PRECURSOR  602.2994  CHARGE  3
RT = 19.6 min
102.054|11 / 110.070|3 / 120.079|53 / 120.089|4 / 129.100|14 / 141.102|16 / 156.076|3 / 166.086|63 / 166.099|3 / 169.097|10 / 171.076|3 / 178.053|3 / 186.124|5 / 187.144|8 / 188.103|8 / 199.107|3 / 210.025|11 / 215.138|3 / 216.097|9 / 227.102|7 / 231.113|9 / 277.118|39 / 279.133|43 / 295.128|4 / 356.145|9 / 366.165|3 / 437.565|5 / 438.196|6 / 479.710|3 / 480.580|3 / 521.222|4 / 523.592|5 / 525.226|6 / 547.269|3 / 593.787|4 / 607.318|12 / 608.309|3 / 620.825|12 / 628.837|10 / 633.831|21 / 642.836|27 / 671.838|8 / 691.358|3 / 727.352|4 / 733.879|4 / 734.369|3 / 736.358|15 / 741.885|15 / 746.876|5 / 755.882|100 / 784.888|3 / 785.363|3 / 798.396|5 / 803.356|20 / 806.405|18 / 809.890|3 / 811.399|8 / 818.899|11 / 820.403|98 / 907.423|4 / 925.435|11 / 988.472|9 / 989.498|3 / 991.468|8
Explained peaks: [(166.086, "y1"), (295.128, "y2"), (521.222, "y4"), (818.899, "y14²⁺"), (169.097, "b2"), (642.836, "b12²⁺"), (691.358, "b13²⁺"), (755.882, "b14²⁺"), (820.403, "b15²⁺"), (277.118, "y2-H2O"), (809.890, "y14-H2O²⁺"), (633.831, "b12-H2O²⁺"), (746.876, "b14-H2O²⁺"), (811.399, "b15-H2O²⁺"), (141.102, "a2"), (199.107, "int TP"), (227.102, "int PE"), (356.145, "int PEE"), (102.054, "imm. E"), (120.079, "imm. F")]
Likeliest peptide: APPSSRRKESSTPEEF, probable
Chemical formula: C76H121N23O28
Theoretical neutral mass: 1803.8751 Da
Error: +0.7 ppm
Source protein: Citron Rho-interacting kinase (CIT, O14578)
Position in protein: 1334-1349
Order not shown by the fragments: A1-P2, P3-T12

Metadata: In terms of species, the sample is from Homo sapiens. Digestion: chymotrypsin. The spectra come from Q Exactive Plus, and fragmentation was by HCD.